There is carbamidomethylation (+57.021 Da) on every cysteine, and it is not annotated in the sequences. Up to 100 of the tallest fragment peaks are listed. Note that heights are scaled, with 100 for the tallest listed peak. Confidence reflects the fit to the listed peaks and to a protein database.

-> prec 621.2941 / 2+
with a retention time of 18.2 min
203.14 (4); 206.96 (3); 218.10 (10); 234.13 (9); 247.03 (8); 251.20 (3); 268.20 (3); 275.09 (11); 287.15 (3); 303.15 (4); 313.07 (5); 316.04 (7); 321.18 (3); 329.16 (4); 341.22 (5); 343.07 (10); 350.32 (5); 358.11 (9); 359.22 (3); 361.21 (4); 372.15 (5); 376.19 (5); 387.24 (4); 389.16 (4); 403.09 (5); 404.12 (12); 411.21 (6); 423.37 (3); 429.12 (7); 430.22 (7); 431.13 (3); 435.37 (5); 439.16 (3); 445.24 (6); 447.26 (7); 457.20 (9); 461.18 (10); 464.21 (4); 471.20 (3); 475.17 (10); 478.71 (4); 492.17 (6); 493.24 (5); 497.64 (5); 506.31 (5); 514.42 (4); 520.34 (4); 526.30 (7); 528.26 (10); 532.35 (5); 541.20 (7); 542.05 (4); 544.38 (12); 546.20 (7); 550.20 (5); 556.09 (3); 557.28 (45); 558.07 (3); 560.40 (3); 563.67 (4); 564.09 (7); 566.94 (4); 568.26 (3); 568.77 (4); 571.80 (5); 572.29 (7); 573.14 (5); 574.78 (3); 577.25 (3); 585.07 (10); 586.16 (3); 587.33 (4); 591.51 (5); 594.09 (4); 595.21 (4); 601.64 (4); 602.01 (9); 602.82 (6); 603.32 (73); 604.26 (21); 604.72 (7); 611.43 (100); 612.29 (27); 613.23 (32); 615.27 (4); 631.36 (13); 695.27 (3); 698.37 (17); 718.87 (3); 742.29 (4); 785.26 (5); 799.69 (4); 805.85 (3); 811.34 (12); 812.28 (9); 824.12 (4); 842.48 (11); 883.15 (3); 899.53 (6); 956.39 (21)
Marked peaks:
303.15 → y2
514.42 → y4
611.43 → y5
698.37 → y6
842.48 → y8
899.53 → y9
956.39 → y10
528.26 → y11(2+)
343.07 → b4
457.20 → b6
544.38 → b7
631.36 → b8
268.20 → b3-H2O
526.30 → b7-H2O
603.32 → a8
ID: DAVGGGSSPPNQR - 99%
Modifications: none
Formula: C49H80N18O20
Cleavages seen: 9 of 12
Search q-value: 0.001
Protein: Plastid lipid-associated protein/fibrillin conserved domain-containing protein (AB1Y20_022353, A0AB34JGU3)
Precursor neutral mass: 1240.574 Da
Residues whose order the peaks leave open: D1-A2, P10-N11, Q12-R13

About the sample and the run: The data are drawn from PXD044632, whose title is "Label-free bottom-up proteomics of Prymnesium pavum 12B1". Organism(s): Prymnesium parvum. Sample conditions: strain: 12B1; material: lyophilized cell pellet; extract: tryptic peptides (urea/SDS lysate). The sample was digested using trypsin. Mass spectrometer: Orbitrap Fusion. Fragmentation method: CID. Low-resolution MS/MS; allow 0.5 m/z on fragment masses.